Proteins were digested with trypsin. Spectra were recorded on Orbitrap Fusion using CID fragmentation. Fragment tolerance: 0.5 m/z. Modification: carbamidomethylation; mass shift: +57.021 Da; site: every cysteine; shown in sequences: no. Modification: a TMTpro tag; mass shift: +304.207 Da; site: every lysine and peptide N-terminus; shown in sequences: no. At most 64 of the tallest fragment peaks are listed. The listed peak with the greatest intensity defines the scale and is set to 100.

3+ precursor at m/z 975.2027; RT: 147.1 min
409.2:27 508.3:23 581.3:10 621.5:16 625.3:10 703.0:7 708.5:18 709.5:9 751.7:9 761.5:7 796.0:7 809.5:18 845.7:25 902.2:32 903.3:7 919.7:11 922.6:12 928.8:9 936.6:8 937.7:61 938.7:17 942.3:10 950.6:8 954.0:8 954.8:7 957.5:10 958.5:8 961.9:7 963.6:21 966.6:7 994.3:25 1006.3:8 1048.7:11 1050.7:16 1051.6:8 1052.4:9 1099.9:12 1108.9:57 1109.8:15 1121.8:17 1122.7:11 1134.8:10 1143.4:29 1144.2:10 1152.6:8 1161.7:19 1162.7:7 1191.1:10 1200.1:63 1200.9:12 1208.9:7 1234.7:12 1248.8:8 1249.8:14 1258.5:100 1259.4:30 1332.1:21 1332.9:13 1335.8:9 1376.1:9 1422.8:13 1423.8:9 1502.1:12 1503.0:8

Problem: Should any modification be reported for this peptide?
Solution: No, none.

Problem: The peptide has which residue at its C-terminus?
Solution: Arginine, R.

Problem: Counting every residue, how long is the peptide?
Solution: The peptide is 25 residues long.

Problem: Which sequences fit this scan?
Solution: GLGQECVLSSSPAVLALQTSLVFSR, probability 99%

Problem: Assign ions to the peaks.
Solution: 409.2 (y3), 508.3 (y4), 621.5 (y5), 708.5 (y6), 809.5 (y7), 1050.7 (y9), 1121.8 (y10), 1234.7 (y11), 703.0 (y13(2+)), 1502.1 (y14), 1048.7 (b7), 1161.7 (b8), 1248.8 (b9), 1335.8 (b10), 1422.8 (b11), 796.0 (b13(2+)), 845.7 (b14(2+)), 902.2 (b15(2+)), 937.7 (b16(2+)), 994.3 (b17(2+)), 1108.9 (b19(2+)), 1208.9 (b21(2+)), 1258.5 (b22(2+)), 1332.1 (b23(2+)), 928.8 (b16-H2O(2+)), 1099.9 (b19-H2O(2+)), 1143.4 (b20-H2O(2+)), 1200.1 (b21-H2O(2+)), 761.5 (a5), 751.7 (y14(2+) or b12-H2O(2+)), 709.5 (y6 M+1), 1051.6 (y9 M+1), 1122.7 (y10 M+1), 1162.7 (b8 M+1), 1423.8 (b11 M+1), 1503.0 (y14 M+1)

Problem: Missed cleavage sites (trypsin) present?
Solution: No missed cleavages.

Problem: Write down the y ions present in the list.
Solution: y3, y4, y5, y6, y7, y9, y10, y11, y13 and y14.

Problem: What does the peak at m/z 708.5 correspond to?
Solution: The peak at m/z 708.5 is y6: the last 6 residues (SLVFSR), charge 1+.